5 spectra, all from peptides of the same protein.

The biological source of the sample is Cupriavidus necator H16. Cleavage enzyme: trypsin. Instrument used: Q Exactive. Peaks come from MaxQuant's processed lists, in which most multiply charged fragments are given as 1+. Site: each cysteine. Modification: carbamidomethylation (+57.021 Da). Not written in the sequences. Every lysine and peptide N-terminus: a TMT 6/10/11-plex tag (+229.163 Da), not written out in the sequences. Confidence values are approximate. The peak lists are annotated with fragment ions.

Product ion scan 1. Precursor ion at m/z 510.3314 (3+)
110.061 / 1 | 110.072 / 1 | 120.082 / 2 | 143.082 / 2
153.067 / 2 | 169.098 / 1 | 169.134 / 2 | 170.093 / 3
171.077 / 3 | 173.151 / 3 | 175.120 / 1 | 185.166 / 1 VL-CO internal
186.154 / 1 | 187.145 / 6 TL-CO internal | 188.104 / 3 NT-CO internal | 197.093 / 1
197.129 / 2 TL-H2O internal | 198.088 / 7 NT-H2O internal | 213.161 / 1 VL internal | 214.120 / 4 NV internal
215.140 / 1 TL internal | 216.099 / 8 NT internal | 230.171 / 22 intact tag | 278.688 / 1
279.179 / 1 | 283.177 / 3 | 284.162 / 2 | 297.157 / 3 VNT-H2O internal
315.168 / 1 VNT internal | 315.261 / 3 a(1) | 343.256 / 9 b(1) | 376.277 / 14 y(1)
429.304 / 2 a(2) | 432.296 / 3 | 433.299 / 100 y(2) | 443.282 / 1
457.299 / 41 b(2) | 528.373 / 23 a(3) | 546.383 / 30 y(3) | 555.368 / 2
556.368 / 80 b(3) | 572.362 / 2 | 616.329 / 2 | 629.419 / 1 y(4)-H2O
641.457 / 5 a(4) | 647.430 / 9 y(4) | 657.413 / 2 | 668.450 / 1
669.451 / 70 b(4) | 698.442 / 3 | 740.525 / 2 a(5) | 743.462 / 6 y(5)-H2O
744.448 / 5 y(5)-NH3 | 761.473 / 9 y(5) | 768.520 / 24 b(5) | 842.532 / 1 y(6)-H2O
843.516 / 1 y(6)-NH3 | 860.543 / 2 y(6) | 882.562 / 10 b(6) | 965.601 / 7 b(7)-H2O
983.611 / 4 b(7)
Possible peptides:
1) LNVLVNTLGK (very strong)

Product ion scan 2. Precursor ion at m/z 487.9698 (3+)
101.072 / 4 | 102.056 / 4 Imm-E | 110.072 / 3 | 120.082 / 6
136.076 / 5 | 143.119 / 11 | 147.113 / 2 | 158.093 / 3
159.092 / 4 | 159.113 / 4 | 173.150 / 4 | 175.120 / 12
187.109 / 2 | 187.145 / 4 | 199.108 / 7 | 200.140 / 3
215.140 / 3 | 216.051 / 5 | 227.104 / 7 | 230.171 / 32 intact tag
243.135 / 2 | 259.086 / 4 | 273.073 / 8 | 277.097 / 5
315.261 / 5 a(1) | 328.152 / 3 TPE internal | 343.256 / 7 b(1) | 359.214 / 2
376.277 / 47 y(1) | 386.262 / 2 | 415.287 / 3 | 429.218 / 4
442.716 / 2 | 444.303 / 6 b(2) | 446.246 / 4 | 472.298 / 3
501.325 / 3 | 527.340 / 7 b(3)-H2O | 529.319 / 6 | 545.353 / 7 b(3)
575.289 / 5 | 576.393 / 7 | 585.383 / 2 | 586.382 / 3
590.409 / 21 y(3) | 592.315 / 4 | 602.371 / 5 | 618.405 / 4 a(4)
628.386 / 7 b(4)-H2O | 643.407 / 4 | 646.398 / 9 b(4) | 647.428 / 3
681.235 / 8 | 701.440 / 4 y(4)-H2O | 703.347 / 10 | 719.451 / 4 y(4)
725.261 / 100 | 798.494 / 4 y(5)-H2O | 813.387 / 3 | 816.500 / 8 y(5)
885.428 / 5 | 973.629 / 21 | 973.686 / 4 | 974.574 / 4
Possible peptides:
1) ITTTPETLK (very strong)

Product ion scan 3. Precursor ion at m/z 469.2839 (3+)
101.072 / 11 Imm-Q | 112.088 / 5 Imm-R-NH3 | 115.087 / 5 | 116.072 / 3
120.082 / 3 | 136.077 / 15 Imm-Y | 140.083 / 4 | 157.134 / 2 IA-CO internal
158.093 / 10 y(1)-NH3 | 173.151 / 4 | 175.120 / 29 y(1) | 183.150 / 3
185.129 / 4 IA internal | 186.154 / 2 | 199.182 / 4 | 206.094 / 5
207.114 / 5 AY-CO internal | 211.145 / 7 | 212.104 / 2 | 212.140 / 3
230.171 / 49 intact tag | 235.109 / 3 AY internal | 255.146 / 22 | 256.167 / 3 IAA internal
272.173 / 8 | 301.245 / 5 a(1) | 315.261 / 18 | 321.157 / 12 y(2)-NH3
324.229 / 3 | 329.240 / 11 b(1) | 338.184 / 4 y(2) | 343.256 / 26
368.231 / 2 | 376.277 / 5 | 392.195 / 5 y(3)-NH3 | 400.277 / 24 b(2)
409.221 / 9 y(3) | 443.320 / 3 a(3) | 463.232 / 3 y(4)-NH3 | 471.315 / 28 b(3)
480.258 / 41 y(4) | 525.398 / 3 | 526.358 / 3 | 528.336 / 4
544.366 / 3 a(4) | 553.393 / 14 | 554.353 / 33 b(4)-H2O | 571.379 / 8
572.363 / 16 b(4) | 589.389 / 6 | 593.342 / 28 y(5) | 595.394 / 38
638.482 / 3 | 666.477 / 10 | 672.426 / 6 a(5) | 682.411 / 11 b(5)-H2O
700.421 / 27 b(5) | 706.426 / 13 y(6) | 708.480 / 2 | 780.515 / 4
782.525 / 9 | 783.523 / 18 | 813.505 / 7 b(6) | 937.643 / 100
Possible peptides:
1) VAATQLIAAYR (very strong)

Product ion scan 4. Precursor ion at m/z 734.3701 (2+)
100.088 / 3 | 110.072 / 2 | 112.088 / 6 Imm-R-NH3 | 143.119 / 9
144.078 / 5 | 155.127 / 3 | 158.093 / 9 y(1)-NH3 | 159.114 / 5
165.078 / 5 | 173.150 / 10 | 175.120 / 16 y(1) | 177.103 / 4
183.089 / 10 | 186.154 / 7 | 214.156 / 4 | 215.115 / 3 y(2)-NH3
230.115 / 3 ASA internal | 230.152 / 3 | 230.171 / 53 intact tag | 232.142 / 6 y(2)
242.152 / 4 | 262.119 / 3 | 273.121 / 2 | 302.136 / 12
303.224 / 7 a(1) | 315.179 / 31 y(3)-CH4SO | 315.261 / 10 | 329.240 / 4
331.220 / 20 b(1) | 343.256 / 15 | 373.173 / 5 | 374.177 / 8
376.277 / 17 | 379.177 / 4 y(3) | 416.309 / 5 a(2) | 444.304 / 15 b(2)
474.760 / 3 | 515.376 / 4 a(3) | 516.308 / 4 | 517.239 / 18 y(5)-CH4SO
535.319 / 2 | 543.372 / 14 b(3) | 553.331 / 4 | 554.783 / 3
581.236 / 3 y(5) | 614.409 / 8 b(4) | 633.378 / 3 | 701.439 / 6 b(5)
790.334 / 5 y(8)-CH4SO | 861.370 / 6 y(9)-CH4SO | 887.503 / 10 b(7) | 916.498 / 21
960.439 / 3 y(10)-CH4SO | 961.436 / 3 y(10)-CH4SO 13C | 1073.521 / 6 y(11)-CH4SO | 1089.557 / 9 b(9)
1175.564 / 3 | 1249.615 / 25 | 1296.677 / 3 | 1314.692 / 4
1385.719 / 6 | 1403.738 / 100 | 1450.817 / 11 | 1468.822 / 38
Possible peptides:
1) TIVASADSDM(ox)GR (very strong)

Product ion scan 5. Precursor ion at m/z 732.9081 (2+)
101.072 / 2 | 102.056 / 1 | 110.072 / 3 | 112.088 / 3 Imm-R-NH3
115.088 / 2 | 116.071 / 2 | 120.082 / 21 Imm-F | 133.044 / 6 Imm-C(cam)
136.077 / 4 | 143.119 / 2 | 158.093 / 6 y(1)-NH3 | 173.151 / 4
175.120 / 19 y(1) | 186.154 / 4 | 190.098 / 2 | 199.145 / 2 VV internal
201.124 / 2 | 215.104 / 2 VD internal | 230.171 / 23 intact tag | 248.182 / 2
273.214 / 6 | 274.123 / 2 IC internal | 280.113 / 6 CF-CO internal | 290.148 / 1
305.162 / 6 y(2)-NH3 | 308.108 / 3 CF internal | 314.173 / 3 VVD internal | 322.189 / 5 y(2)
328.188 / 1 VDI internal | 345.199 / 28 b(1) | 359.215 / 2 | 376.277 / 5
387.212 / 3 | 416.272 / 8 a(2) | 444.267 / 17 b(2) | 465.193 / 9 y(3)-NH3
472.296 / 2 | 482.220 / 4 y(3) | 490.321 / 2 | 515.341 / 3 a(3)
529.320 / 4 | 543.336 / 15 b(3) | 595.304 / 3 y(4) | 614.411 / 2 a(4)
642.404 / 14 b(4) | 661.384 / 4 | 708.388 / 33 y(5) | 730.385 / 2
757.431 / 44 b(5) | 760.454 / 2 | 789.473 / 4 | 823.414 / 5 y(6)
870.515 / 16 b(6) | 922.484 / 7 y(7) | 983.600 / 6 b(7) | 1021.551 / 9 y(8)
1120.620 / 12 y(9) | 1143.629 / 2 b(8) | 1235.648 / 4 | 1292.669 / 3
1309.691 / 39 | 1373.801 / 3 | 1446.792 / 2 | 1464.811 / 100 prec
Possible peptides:
1) DVVVDIICFR (very strong)

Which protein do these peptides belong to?
2-oxoglutarate dehydrogenase E1 component (odhA, Q59106).

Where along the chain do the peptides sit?
TIVASADSDMGR (78-89), VAATQLIAAYR (92-102), LNVLVNTLGK (268-277), DVVVDIICFR (451-460), ITTTPETLK (567-575).

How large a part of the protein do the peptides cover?
52 of 950 residues (5%).